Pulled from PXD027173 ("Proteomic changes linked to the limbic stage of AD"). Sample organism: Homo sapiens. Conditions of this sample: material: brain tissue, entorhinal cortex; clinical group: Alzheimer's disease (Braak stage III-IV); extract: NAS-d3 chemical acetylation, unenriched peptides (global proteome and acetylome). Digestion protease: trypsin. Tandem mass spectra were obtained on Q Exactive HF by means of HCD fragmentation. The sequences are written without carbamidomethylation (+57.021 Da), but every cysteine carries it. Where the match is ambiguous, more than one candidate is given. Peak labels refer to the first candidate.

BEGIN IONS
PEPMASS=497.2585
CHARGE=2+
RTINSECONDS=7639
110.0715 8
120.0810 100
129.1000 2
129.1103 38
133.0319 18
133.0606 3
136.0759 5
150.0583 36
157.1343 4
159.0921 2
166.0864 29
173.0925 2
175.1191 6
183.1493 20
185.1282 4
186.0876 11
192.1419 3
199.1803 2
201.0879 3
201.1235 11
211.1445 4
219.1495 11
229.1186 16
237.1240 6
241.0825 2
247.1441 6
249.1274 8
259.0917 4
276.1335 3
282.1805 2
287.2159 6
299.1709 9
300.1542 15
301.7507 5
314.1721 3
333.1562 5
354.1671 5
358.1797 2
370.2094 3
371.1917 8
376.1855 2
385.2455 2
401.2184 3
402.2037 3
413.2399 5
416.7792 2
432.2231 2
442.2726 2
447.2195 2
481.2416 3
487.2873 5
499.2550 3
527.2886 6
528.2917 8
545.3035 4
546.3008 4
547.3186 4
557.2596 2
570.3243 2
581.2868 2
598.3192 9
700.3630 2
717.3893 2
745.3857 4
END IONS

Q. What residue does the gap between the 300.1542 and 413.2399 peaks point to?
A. A gap of 113.0857 fits leucine or isoleucine (L/I), residue mass 113.0841.

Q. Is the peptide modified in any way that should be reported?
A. No, nothing to report.

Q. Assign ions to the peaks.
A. Imm-F at 120.08, y(1) at 150.06, b(2) at 229.12, b(3) at 300.15, a(2) at 201.12, internal-FV-CO at 219.15, internal-GQ at 186.09, b(6) at 598.32, internal-LGQ at 299.17, internal-EALG at 371.19, y(2) at 249.13, internal-FV at 247.14, internal-GQF at 333.16, b(4) at 413.24, internal-AL at 185.13, internal-AL-CO at 157.13, b(7) at 745.39, internal-EA at 201.09, internal-ALGQ at 370.21, internal-EAL at 314.17, internal-QF at 276.13, a(4) at 385.25, a(6) at 570.32, internal-GQFV at 432.22, internal-EA-CO at 173.09, a(7) at 717.39

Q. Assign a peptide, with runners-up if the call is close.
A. VEALGQFVM - 99%

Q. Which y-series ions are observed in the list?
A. y1 and y2.